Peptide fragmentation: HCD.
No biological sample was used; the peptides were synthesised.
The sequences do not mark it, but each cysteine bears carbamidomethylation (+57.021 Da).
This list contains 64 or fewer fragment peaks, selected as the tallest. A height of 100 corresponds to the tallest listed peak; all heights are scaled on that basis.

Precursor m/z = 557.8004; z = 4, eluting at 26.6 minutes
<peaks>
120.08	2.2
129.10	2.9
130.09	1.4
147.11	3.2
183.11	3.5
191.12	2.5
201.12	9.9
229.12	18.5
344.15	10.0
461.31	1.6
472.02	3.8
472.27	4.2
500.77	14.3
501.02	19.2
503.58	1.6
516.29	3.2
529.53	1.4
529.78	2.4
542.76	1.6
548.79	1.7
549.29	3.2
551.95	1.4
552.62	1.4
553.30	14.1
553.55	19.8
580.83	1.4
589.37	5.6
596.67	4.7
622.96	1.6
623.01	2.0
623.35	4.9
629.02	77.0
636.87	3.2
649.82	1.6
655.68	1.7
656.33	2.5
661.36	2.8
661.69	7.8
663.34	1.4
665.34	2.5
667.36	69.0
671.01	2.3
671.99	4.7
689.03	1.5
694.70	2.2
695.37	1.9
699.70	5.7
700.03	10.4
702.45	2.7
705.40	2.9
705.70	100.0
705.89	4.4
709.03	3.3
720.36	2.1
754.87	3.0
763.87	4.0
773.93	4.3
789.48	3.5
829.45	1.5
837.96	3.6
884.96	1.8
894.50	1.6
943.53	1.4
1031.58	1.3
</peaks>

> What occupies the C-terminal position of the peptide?
Lysine, K.

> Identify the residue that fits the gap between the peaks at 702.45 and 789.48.
The interval measures 87.03 and matches serine (S), residue mass 87.03.

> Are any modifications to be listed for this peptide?
None to report.

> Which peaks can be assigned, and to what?
129.10 y1-H2O | 130.09 y1-NH3 | 147.11 y1 | 201.12 a2 | 229.12 b2 | 344.15 b3 | 461.31 y4 | 472.02 y16^4 | 472.27 y16^4 M+1 | 500.77 y17^4 | 501.02 y17^4 M+1 | 516.29 y9^2 | 529.53 y18^4 | 529.78 y18^4 M+1 | 553.30 prec-H2O^4 | 553.55 prec-NH3^4 | 589.37 y5 | 596.67 y15^3 | 629.02 y16^3 | 636.87 y11^2 | 656.33 b11^2 | 667.36 y17^3 | 694.70 b18^3 | 702.45 y6 | 705.40 y12^2 | 705.70 y18^3 | 720.36 b12^2 | 754.87 b13-H2O^2 | 763.87 b13^2 | 773.93 y13^2 | 789.48 y7 | 829.45 y14-NH3^2 | 837.96 y14^2 | 894.50 y15^2 | 1031.58 y9

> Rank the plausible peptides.
IDDPLQHHLQNQSIQKSVK
P(correct): 99%
Close rivals: none